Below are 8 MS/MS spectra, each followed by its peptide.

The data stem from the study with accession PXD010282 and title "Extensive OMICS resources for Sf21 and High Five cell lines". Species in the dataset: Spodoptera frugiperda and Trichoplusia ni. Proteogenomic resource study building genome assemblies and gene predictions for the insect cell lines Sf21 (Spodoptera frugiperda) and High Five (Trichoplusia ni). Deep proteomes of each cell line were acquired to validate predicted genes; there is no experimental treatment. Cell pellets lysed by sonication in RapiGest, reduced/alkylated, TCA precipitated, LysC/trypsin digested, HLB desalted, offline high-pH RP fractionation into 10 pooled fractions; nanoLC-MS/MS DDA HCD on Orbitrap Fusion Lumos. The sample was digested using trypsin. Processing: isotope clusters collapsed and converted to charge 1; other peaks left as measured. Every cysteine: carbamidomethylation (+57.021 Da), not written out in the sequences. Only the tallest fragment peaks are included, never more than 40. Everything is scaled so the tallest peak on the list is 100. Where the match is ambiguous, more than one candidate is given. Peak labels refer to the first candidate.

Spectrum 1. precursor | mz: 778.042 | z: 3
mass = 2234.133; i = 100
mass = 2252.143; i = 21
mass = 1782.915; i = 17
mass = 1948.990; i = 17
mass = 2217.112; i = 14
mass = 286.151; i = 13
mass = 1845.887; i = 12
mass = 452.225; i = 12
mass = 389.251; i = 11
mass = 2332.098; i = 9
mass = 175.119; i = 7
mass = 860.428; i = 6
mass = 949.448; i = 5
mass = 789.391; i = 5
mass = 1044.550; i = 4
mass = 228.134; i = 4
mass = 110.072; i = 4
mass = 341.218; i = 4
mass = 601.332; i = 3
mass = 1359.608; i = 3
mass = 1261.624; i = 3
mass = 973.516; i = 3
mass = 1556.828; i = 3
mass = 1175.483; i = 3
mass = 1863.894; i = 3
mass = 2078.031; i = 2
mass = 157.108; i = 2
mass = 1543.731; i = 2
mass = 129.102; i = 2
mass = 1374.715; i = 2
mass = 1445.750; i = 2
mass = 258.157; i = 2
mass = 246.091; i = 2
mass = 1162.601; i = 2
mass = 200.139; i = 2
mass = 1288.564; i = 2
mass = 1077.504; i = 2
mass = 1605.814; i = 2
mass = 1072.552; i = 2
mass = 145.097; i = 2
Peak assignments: y16 = 1782.915 | y18-H3PO4 = 1948.990 | b2 = 286.151 | b17-H3PO4 = 1845.887 | b4-H3PO4 = 452.225 | y3 = 389.251 | precursor = 2332.098 | y1 = 175.119 | y8 = 860.428 | b8-H3PO4 = 949.448 | y7 = 789.391 | y10 = 1044.550 | y5 = 601.332 | b11 = 1359.608 | b11-H3PO4 = 1261.624 | y9 = 973.516 | y14 = 1556.828 | b9 = 1175.483 | y19-H3PO4 = 2078.031 | y1-H2O = 157.108 | b13 = 1543.731 | b12-H3PO4 = 1374.715 | b13-H3PO4 = 1445.750 | a2 = 258.157 | b10 = 1288.564 | b9-H3PO4 = 1077.504
What it could be:
  REPS[+79.9663]PERDQIALAGMPDITR (confidence 95%)
Bonds covered: 11 of 19; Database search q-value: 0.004

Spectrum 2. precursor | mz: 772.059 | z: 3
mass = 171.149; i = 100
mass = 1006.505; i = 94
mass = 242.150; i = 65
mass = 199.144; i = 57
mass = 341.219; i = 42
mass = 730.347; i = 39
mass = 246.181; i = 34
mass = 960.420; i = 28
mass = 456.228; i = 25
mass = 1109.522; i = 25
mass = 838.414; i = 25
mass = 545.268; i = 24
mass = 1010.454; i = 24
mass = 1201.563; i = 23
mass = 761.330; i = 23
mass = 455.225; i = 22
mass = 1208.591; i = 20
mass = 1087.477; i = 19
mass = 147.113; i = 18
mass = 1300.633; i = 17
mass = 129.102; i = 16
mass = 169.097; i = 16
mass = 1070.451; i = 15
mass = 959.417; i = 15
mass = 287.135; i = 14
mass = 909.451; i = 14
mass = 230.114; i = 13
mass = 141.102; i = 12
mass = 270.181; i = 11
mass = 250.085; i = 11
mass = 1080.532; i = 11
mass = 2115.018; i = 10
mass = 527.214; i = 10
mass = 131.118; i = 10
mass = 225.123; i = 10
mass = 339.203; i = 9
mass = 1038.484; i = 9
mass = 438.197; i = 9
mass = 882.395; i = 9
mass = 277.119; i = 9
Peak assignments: a2 = 171.149 | y10 = 1006.505 | int(IQ) = 242.150 | b2 = 199.144 | y2 = 246.181 | y8 = 838.414 | y9++ = 455.225 | b11 = 1208.591 | y1 = 147.113 | y1-H2O = 129.102 | int(PA) = 169.097 | y9 = 909.451 | int(QT) = 230.114 | int(PA-CO) = 141.102 | b3 = 270.181 | b10 = 1080.532 | y20 = 2115.018 | b4-H2O = 339.203
What it could be:
  VVASIQTEHDQVPASSTTTDVK via the M+1 peak (confidence 90%)
Bonds covered: 9 of 21; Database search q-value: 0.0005

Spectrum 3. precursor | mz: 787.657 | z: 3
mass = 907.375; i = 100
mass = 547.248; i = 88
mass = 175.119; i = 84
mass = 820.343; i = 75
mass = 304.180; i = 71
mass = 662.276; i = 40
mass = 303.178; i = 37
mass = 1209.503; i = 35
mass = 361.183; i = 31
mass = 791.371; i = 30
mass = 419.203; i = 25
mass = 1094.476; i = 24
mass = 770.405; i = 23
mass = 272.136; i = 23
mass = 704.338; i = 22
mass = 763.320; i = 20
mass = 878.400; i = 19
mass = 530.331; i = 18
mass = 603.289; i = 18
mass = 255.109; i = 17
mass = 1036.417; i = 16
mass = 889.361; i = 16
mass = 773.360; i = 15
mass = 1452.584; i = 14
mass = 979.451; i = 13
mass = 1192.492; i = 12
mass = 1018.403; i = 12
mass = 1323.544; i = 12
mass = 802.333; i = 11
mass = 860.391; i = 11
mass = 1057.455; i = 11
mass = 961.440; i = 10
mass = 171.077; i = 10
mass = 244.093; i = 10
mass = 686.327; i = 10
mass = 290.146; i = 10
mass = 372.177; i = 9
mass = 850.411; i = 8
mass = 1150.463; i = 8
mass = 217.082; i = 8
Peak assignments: y9 = 907.375 | y5 = 547.248 | y1 = 175.119 | y8 = 820.343 | y6 = 662.276 | b11 = 1209.503 | y3 = 361.183 | b7 = 791.371 | b3 = 419.203 | b10 = 1094.476 | b2 = 272.136 | b6 = 704.338 | y7 = 763.320 | b8 = 878.400 | b5 = 603.289 | b2-NH3 = 255.109 | y10 = 1036.417 | y9-H2O = 889.361 | b7-H2O = 773.360 | b13 = 1452.584 | b9 = 979.451 | y10-H2O = 1018.403 | b12 = 1323.544 | y8-H2O = 802.333 | b8-H2O = 860.391 | b9-H2O = 961.440 | int(NE) = 244.093 | b6-H2O = 686.327 | y2 = 290.146 | a8 = 850.411 | y11 = 1150.463 | int(TD) = 217.082
What it could be:
  DRFPSTSSTDDNESGTDGEADR via the M+2 peak (confidence 99%)
Bonds covered: 18 of 21; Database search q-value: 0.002

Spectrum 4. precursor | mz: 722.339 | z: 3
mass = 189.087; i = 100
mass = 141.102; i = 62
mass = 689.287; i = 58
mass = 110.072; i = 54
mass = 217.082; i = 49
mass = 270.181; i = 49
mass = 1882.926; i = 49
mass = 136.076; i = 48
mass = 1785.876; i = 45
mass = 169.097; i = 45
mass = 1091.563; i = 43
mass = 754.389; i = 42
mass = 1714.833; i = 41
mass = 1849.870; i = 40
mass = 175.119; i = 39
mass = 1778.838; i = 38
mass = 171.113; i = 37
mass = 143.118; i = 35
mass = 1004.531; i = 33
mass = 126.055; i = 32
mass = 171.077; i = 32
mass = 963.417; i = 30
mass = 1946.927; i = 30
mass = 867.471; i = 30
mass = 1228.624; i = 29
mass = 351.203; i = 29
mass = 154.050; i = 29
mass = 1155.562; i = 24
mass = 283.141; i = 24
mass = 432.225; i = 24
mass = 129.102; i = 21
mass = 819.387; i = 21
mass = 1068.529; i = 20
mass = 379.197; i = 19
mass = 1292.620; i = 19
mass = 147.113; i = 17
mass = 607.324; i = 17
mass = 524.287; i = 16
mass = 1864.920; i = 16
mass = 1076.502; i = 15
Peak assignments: a2 = 189.087 | imm. H = 110.072 | b2 = 217.082 | imm. Y = 136.076 | y9-CH4SO = 1091.563 | y6-CH4SO = 754.389 | y1 = 175.119 | y8-CH4SO = 1004.531 | y7-CH4SO = 867.471 | y10-CH4SO = 1228.624 | y9 = 1155.562 | int(PAN) = 283.141 | y8 = 1068.529 | y10 = 1292.620 | y5-CH4SO = 607.324 | y4 = 524.287
What it could be:
  SEPANEELHSHLFM[+15.9949]SYVR via the M+3 peak (confidence 90%)
Bonds covered: 6 of 17; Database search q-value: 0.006

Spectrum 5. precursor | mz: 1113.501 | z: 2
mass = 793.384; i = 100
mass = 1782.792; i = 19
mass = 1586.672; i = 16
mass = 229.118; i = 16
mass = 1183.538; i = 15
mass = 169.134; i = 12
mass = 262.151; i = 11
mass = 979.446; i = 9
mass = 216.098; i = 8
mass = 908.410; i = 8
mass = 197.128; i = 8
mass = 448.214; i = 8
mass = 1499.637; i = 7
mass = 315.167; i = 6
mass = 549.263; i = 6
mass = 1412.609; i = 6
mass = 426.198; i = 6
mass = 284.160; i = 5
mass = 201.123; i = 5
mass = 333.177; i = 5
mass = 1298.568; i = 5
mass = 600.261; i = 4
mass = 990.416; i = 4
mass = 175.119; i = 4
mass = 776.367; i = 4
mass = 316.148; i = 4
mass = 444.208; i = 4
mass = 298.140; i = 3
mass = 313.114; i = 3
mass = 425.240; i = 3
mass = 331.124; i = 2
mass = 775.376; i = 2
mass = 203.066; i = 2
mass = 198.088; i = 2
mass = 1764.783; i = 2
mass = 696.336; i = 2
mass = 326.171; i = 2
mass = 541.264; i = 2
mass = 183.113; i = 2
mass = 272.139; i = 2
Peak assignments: y7 = 793.384 | y17 = 1782.792 | y15 = 1586.672 | b2 = 229.118 | y11 = 1183.538 | int(PV-CO) = 169.134 | y2 = 262.151 | y9 = 979.446 | int(SQ) = 216.098 | y8 = 908.410 | int(PV) = 197.128 | y4 = 448.214 | y14 = 1499.637 | y5 = 549.263 | y13 = 1412.609 | b4-H2O = 426.198 | int(PVS) = 284.160 | a2 = 201.123 | y12 = 1298.568 | int(PVSSNN[+0.9840]) = 600.261 | y1 = 175.119 | b3 = 316.148 | b4 = 444.208 | b3-H2O = 298.140 | int(DSQ-H2O) = 313.114 | int(DSQ) = 331.124 | y7-H2O = 775.376 | int(DS) = 203.066 | int(SQ-H2O) = 198.088 | y17-H2O = 1764.783 | y6 = 696.336 | b5 = 541.264
What it could be:
  LDSQPVSSNN[+0.9840]GFADPFTGESR (confidence 99%)
Bonds covered: 17 of 20; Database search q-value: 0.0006

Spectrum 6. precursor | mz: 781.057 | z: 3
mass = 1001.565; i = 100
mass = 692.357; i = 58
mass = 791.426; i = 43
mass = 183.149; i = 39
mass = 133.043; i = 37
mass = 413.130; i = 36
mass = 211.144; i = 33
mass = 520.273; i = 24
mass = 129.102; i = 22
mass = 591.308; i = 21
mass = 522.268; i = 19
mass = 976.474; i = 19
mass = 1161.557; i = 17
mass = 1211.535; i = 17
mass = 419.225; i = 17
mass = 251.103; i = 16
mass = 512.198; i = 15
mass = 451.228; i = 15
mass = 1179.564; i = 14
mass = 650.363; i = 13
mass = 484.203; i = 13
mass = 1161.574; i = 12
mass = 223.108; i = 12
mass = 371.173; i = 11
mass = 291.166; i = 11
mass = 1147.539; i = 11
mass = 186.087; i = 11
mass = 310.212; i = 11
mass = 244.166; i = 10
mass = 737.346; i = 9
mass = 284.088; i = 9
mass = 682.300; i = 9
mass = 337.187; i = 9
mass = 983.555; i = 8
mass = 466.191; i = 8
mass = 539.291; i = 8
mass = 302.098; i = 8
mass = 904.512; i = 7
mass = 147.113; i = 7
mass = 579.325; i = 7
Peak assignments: y11 = 1001.565 | y8 = 692.357 | y9 = 791.426 | int(PL-CO) = 183.149 | imm. C(cam) = 133.043 | b4-H2O = 413.130 | int(PL) = 211.144 | y6 = 520.273 | y1-H2O = 129.102 | y7 = 591.308 | int(PPAANA) = 522.268 | b10-H2O = 976.474 | b12-H2O = 1161.557 | y5 = 419.225 | b5-H2O = 512.198 | int(PPAAN) = 451.228 | b12 = 1179.564 | int(CPL) = 371.173 | y3 = 291.166 | int(AN) = 186.087 | int(PLV) = 310.212 | b7-H2O = 737.346 | b3-H2O = 284.088 | int(PPAA) = 337.187 | y11-H2O = 983.555 | b3 = 302.098 | y10 = 904.512 | y1 = 147.113
What it could be:
  EN[+0.9840]GEVKPPAANACPLVTATGAGSK via the M+1 peak (confidence 90%)
Bonds covered: 11 of 23

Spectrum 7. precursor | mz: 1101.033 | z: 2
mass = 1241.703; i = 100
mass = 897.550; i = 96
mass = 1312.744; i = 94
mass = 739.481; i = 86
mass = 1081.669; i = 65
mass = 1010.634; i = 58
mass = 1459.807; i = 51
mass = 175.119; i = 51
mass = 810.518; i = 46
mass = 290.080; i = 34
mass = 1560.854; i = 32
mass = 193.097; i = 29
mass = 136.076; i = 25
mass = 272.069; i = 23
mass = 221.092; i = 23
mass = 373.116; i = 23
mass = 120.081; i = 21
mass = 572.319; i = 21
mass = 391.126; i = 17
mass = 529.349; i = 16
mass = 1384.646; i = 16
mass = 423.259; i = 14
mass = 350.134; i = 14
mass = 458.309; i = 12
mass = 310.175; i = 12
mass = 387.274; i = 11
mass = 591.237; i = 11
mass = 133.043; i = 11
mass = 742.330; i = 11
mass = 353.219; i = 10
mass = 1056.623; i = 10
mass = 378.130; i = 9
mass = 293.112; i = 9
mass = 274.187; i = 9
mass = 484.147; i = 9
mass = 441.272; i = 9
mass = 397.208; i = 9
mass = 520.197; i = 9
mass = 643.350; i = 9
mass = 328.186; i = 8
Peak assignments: y12 = 1241.703 | y9 = 897.550 | y13 = 1312.744 | y7 = 739.481 | y11 = 1081.669 | y10 = 1010.634 | y14 = 1459.807 | y1 = 175.119 | y8 = 810.518 | int(EC) = 290.080 | y15 = 1560.854 | a2 = 193.097 | imm. Y = 136.076 | int(EC-H2O) = 272.069 | b2 = 221.092 | int(CET-H2O) = 373.116 | imm. F = 120.081 | int(CET) = 391.126 | y5 = 529.349 | b3 = 350.134 | y4 = 458.309 | y3 = 387.274 | imm. C(cam) = 133.043 | int(APIA) = 353.219 | int(YE) = 293.112 | y2 = 274.187
What it could be:
  GYECETFACALSAPIAALVR via the M+2 peak (confidence 99%)
Bonds covered: 16 of 19; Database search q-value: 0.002

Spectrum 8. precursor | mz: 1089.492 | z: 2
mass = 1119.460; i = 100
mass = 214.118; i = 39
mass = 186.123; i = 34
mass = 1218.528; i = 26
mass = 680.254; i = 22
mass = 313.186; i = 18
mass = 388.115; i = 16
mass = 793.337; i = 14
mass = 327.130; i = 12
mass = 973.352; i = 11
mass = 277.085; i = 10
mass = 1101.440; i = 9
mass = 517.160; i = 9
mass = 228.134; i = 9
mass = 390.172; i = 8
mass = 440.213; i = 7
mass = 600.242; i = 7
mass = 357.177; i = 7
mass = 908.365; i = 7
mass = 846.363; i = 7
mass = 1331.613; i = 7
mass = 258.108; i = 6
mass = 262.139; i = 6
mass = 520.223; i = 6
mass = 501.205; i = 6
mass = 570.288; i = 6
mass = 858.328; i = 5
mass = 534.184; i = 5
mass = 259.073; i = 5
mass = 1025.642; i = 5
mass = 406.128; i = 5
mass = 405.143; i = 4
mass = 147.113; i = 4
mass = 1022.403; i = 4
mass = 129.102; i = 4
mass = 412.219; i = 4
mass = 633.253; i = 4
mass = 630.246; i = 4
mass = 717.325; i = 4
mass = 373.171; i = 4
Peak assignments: y9 = 1119.460 | b2 = 214.118 | a2 = 186.123 | y10 = 1218.528 | y5 = 680.254 | b3 = 313.186 | int(EM[+15.9949]E-H2O) = 388.115 | y6 = 793.337 | int(PND) = 327.130 | int(EM[+15.9949]) = 277.085 | y9-H2O = 1101.440 | int(VQ) = 228.134 | int(PNDI) = 440.213 | int(PNDIC) = 600.242 | int(VQE) = 357.177 | y7 = 908.365 | b7 = 846.363 | y11 = 1331.613 | int(QE) = 258.108 | y2 = 262.139 | y4 = 520.223 | b5 = 570.288 | int(QEM[+15.9949]E) = 534.184 | int(EM[+15.9949]-H2O) = 259.073 | int(EM[+15.9949]E) = 406.128 | int(QEM[+15.9949]) = 405.143 | y1 = 147.113 | y8 = 1022.403 | y1-H2O = 129.102 | b6 = 717.325 | y3-H2O = 373.171
What it could be:
  NVVQEM[+15.9949]EIVPNDICEEDK via the M+1 peak (confidence 99%)
Bonds covered: 14 of 17; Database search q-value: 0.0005